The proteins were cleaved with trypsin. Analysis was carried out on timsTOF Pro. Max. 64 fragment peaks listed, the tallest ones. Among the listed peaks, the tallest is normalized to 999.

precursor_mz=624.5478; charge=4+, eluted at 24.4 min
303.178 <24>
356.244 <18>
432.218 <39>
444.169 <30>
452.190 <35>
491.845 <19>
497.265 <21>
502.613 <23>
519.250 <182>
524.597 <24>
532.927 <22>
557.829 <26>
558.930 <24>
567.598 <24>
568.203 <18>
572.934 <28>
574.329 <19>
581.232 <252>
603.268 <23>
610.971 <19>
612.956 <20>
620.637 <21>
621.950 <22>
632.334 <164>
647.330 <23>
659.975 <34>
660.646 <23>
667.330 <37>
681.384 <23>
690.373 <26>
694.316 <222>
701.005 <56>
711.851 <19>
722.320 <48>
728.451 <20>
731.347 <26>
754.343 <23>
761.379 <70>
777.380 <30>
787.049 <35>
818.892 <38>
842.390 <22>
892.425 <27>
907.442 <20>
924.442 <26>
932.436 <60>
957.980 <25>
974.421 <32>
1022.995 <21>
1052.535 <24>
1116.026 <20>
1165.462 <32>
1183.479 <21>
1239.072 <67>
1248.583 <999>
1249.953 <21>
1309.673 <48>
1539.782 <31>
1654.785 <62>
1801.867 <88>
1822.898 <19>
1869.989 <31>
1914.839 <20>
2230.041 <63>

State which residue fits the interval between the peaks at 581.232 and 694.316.
Observed 113.084, residue mass 113.084, matched to leucine or isoleucine (L/I).

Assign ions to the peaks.
303.178,y(2) +QR
432.218,y(3) +E
519.250,y(4) +S
632.334,y(5) +I
761.379,y(6) +E
924.442,y(7) +Y
1052.535,y(8) +K
1309.673,y(10) +KE
1539.782,y(12) +TE
1654.785,y(13) +D
1801.867,y(14) +F
957.980,y(15)(2+) +I
701.005,y(17)(3+) +GE
2230.041,y(18) +E
452.190,b(4)
581.232,b(5) +E
694.316,b(6) +I
722.320,b(12)(2+)
932.436,b(15)(2+) +KYE
621.950,b(15)(3+)
818.892,y(13)-18(2+)
892.425,y(14)-18(2+)
777.380,b(13)-18(2+)
444.169,int QEGE

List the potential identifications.
HQEGEIFDTEKEKYEISEQR [almost certain, 99%]

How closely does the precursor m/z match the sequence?
Calc. m/z 624.5476, error +0.4 ppm.